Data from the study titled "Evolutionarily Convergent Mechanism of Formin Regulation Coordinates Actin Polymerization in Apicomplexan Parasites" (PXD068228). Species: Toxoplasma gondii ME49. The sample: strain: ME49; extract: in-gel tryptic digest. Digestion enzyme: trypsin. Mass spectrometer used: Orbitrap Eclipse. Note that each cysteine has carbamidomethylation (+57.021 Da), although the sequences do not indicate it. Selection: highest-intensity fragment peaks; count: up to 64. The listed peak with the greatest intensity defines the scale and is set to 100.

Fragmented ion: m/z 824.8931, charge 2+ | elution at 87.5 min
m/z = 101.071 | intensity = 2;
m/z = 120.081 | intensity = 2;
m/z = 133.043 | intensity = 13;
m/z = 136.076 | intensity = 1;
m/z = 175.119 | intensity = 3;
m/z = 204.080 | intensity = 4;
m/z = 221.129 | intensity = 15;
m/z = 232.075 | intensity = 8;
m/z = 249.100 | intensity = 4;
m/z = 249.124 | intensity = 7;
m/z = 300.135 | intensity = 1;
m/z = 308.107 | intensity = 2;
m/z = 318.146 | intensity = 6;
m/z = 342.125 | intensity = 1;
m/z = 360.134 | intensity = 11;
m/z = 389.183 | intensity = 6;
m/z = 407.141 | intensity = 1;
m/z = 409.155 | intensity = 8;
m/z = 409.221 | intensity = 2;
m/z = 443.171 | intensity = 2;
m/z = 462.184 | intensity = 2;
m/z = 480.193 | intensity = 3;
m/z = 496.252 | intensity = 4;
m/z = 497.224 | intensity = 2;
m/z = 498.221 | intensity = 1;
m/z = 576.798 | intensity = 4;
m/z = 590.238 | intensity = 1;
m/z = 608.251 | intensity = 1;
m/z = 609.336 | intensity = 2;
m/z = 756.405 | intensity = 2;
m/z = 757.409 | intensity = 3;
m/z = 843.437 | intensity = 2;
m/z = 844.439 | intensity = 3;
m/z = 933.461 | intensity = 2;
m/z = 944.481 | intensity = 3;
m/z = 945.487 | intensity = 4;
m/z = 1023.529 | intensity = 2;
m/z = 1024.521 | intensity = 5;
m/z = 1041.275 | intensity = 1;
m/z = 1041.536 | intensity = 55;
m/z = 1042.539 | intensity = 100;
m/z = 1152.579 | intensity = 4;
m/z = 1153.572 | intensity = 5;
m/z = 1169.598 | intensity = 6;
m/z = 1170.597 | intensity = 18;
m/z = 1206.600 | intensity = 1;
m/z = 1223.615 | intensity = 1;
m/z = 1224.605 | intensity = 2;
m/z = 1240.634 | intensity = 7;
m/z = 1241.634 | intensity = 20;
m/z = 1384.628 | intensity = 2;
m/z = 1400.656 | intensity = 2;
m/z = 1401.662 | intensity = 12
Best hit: TFCAQPTSFLSSFR, 0.99
Modifications: only the fixed ones
Error: +0.1 ppm
Explained intensity: 43%
Source protein: Rhoptry neck protein 2 (RON2, B6KV60)
Residues: 714-727
Organism: Toxoplasma gondii
Residues the ladder does not order: T1-F2, S12-F13
Peak labels:
m/z = 101.071 | intensity = 2 | ann = imm. Q;
m/z = 120.081 | intensity = 2 | ann = imm. F;
m/z = 133.043 | intensity = 13 | ann = imm. C(cam);
m/z = 136.076 | intensity = 1 | ann = unassigned;
m/z = 175.119 | intensity = 3 | ann = y(1);
m/z = 204.080 | intensity = 4 | ann = unassigned;
m/z = 221.129 | intensity = 15 | ann = a(2);
m/z = 232.075 | intensity = 8 | ann = unassigned;
m/z = 249.100 | intensity = 4 | ann = unassigned;
m/z = 249.124 | intensity = 7 | ann = b(2);
m/z = 300.135 | intensity = 1 | ann = unassigned;
m/z = 308.107 | intensity = 2 | ann = unassigned;
m/z = 318.146 | intensity = 6 | ann = unassigned;
m/z = 342.125 | intensity = 1 | ann = unassigned;
m/z = 360.134 | intensity = 11 | ann = int. CAQ;
m/z = 389.183 | intensity = 6 | ann = unassigned;
m/z = 407.141 | intensity = 1 | ann = unassigned;
m/z = 409.155 | intensity = 8 | ann = b(3);
m/z = 409.221 | intensity = 2 | ann = y(3);
m/z = 443.171 | intensity = 2 | ann = unassigned;
m/z = 462.184 | intensity = 2 | ann = b(4)-H2O;
m/z = 480.193 | intensity = 3 | ann = b(4);
m/z = 496.252 | intensity = 4 | ann = y(4);
m/z = 497.224 | intensity = 2 | ann = unassigned;
m/z = 498.221 | intensity = 1 | ann = unassigned;
m/z = 576.798 | intensity = 4 | ann = unassigned;
m/z = 590.238 | intensity = 1 | ann = b(5)-H2O;
m/z = 608.251 | intensity = 1 | ann = b(5);
m/z = 609.336 | intensity = 2 | ann = y(5);
m/z = 756.405 | intensity = 2 | ann = y(6);
m/z = 757.409 | intensity = 3 | ann = unassigned;
m/z = 843.437 | intensity = 2 | ann = y(7);
m/z = 844.439 | intensity = 3 | ann = unassigned;
m/z = 933.461 | intensity = 2 | ann = unassigned;
m/z = 944.481 | intensity = 3 | ann = y(8);
m/z = 945.487 | intensity = 4 | ann = unassigned;
m/z = 1023.529 | intensity = 2 | ann = y(9)-H2O;
m/z = 1024.521 | intensity = 5 | ann = y(9)-NH3;
m/z = 1041.275 | intensity = 1 | ann = unassigned;
m/z = 1041.536 | intensity = 55 | ann = y(9);
m/z = 1042.539 | intensity = 100 | ann = unassigned;
m/z = 1152.579 | intensity = 4 | ann = y(10)-NH3;
m/z = 1153.572 | intensity = 5 | ann = unassigned;
m/z = 1169.598 | intensity = 6 | ann = y(10);
m/z = 1170.597 | intensity = 18 | ann = unassigned;
m/z = 1206.600 | intensity = 1 | ann = unassigned;
m/z = 1223.615 | intensity = 1 | ann = y(11)-NH3;
m/z = 1224.605 | intensity = 2 | ann = unassigned;
m/z = 1240.634 | intensity = 7 | ann = y(11);
m/z = 1241.634 | intensity = 20 | ann = unassigned;
m/z = 1384.628 | intensity = 2 | ann = unassigned;
m/z = 1400.656 | intensity = 2 | ann = y(12);
m/z = 1401.662 | intensity = 12 | ann = unassigned